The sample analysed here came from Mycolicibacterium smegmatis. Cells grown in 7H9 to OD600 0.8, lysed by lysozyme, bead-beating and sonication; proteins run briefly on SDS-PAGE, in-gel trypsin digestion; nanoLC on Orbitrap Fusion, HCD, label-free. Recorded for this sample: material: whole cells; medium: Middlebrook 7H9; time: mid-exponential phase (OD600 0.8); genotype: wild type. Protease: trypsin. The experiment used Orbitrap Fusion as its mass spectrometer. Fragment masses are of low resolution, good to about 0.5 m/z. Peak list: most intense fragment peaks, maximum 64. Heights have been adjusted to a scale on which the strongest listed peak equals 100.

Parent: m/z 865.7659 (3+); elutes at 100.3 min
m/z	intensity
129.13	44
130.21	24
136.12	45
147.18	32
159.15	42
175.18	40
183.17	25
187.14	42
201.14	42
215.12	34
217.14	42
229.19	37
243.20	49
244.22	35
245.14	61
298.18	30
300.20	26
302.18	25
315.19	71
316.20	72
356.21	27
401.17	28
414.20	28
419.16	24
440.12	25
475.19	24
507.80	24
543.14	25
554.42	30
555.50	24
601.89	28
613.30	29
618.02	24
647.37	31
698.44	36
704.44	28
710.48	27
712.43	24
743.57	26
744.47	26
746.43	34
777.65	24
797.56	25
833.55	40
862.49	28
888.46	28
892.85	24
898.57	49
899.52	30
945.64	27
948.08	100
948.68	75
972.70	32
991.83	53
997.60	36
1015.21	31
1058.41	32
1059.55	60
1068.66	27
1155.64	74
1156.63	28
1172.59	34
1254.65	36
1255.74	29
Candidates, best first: {"ADQVEASPGTGSQLVSAVAEAAHLMR": "99%"}
Modified residues: none | Theoretical neutral mass: 2594.2759 Da | Precursor mass error: +0.0 ppm | Bonds covered: 13 of 25 | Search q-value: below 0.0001 | Neutral mass: 2594.276 Da | Residues the ladder does not order: A1-D2, E5-A6, P8-L14, A19-E20, A21-H23, L24-M25
Ion assignments: y1 (175.18), y3 (419.16), y6 (698.44), y8 (898.57), y9 (997.60), y10 (1068.66), y11 (1155.64), y12 (1254.65), y19 2+ (948.08), y20 2+ (991.83), b2 (187.14), b3 (315.19), b4 (414.20), b3-NH3 (298.18), a2 (159.15), y11 13C (1156.63), y12 13C (1255.74)